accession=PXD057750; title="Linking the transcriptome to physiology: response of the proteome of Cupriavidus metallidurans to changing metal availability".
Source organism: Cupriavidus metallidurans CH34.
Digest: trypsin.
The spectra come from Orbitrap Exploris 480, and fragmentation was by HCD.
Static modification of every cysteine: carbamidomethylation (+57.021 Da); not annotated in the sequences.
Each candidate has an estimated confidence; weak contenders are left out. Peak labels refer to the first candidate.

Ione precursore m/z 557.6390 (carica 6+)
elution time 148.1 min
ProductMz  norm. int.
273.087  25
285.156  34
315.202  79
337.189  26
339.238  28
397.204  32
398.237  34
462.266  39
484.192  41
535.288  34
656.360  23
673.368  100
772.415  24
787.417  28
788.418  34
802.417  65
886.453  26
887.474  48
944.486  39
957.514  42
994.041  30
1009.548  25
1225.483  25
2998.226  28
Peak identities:
673.368  y6
315.202  y3
802.417  b14^2
887.474  b16^2
957.514  y9
944.486  b17^2
462.266  y4
398.237  internal ANVI
535.288  b14^3
285.156  internal VAN
994.041  b18^2
787.417  y7
339.238  internal PIK
337.189  y6^2
1009.548  b28^3
Best hit: LSYDPIKDFKPIAN(+0.98)VANVANVIAVNPNFPAK
Conf.: 75%